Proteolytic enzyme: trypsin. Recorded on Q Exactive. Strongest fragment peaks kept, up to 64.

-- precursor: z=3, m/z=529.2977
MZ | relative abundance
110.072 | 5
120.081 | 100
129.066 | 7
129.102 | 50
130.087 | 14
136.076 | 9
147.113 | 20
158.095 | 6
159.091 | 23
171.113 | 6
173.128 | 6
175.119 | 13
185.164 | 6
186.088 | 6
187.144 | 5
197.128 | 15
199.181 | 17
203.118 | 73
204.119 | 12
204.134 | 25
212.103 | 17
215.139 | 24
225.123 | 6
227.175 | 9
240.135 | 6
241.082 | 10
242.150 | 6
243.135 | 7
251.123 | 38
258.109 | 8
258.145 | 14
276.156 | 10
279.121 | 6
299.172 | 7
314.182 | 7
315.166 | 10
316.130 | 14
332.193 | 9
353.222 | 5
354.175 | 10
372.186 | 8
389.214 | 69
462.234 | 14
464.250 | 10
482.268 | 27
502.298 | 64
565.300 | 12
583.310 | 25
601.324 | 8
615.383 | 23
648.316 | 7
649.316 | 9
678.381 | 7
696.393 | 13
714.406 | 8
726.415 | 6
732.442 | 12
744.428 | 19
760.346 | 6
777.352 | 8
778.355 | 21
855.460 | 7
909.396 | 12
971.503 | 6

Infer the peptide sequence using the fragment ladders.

Precursor (3+) at m/z 529.2977: neutral mass 1584.871 Da.

The y-ion series, read from the C-terminus, with a start of 19.018 (water plus a proton):
y1 147.113: +128.095 = K
y2 204.134: +57.021 = G
y3 332.193: +128.059 = Q
y4 389.214: +57.021 = G
y5 502.298: +113.084 = L/I
y6 615.383: +113.085 = L/I
y7 744.428: +129.045 = E
Intact peptide (MH+) less the final y ion: 841.45 = an unread stretch

Stepping through the b ions from the N-terminus, beginning from a proton (1.007):
b2 243.135: +242.128 = a gap, perhaps E + L/I, or K + N
b ion 601.324: +358.189 = an unread stretch
b ion 714.406: +113.082 = L/I
b ion 971.503: +257.097 = a gap, perhaps A + W, or C(+57.02) + P, or E + Q

Across the two ladders, b 714.406 to the complement of y 744.428: 128.05 = Q

Result: (242.128 Da)(358.189 Da)LQELLGQGK, incomplete where a mass is shown. Leu and Ile weigh the same, so both are written L.

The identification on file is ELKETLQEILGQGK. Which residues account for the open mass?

242.128 = EL (calculated 242.127)
358.189 = KET (calculated 358.185)
Whole peptide: calculated 1584.872 Da, measured 1584.871.

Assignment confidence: 0.99
Assigned peaks: y1-H2O at 129.102, y1-NH3 at 130.087, y1 at 147.113, y2 at 204.134, a2 at 215.139, b2-H2O at 225.123, b2 at 243.135, int LGQ at 299.172, y3-H2O at 314.182, y3-NH3 at 315.166, y3 at 332.193, b3-H2O at 353.222, y4-NH3 at 372.186, y4 at 389.214, y5 at 502.298, b5-H2O at 583.310, b5 at 601.324, y6 at 615.383, b6-H2O at 696.393, b6 at 714.406, y7-H2O at 726.415, y7 at 744.428, y8-NH3 at 855.460, b8 at 971.503